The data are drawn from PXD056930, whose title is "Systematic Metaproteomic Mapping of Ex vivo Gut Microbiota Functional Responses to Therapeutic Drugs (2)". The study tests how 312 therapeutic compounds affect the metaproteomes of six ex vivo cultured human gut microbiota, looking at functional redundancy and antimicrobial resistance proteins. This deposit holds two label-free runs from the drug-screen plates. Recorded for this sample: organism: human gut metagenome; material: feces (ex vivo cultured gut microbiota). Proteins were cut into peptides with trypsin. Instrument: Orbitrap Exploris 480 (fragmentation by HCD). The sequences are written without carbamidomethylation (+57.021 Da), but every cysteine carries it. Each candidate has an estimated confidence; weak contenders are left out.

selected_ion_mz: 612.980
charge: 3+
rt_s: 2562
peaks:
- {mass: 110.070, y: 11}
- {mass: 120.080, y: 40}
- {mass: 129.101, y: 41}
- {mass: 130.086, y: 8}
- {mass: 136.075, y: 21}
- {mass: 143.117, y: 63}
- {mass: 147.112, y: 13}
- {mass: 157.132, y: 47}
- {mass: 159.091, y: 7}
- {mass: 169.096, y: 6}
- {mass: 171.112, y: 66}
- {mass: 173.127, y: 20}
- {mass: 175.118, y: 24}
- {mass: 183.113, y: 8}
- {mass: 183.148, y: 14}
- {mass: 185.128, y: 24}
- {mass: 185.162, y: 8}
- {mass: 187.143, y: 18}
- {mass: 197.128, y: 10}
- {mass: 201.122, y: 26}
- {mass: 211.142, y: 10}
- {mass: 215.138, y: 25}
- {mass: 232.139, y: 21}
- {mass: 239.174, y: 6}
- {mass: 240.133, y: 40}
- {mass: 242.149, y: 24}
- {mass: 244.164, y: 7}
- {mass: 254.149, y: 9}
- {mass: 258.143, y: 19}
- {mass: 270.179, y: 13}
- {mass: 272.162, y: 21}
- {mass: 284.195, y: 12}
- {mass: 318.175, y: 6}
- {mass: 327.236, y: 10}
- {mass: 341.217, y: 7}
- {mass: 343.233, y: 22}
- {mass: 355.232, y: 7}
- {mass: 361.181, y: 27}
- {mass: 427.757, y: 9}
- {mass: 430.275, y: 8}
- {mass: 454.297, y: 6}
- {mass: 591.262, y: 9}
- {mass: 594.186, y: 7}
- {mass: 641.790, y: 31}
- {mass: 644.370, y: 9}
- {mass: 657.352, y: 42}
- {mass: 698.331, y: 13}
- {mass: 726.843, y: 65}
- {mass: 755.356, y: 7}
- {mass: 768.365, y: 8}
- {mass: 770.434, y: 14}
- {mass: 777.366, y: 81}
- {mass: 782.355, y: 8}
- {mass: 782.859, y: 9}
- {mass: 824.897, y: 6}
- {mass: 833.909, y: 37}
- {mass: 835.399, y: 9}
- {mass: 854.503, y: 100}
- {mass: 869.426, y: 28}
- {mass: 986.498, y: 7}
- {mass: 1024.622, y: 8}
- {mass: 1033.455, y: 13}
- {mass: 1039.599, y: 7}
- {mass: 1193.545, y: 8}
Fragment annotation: {"y1 +R": 175.12, "y2 +G": 232.14, "y3 +E": 361.18, "y10++": 591.26, "y11++ +T": 641.79, "y12++ +L": 698.33, "y13++ +G": 726.84, "y14++ +T": 777.37, "y15++ +L": 833.91, "y16++ +A": 869.43, "b2 +VA": 171.11, "b3 +L": 284.20, "y9-NH3": 1033.46, "y14-H2O++": 768.37, "y15-H2O++": 824.90, "a2": 143.12, "LT-CO internal": 187.14, "LT-H2O internal": 197.13, "LT internal": 215.14, "immonium F": 120.08}
Best candidate: VALTGLTMAEAFRDEGR [0.99]
Mods: none
Share of listed intensity explained: 46%
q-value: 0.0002
Looks chimeric with: AIGLVIPELNGK/2 at m/z 612.37, with y1 147.11, b2 185.13, b3 242.15, y3 318.18, b4 355.23, b5 454.30, y6 657.35, y7 770.43